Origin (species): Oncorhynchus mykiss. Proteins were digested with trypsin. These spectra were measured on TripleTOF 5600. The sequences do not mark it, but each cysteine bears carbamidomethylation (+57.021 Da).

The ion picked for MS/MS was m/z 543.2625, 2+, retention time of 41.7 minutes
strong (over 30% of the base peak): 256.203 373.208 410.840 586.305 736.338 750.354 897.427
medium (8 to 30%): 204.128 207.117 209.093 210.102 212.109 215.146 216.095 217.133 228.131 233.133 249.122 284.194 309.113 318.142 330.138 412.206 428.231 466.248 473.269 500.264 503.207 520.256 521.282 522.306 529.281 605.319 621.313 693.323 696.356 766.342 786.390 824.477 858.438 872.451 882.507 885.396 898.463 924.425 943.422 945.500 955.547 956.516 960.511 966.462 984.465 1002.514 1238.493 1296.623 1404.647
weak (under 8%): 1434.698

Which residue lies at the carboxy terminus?
Lysine (K).

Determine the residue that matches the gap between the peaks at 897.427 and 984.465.
The interval measures 87.038 and matches serine (S), residue mass 87.032.

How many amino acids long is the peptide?
It has 9 residues.

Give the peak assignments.
373.208 -> y3, 621.313 -> y5, 750.354 -> y6, 897.427 -> y7, 984.465 -> y8, 966.462 -> y8-H2O, 318.142 -> b3-H2O

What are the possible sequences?
TSFETFPEK
Confidence in the match: high, 99%

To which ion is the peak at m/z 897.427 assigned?
m/z 897.427 is due to y7, that is, the last 7 residues (FETFPEK), charge 1+.

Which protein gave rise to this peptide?
Alpha-1,4 glucan phosphorylase (A0A8C7LI74), residues 325 to 333 (not unique: other genes encoding it, 9).

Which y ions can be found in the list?
y3, y5, y6, y7 and y8.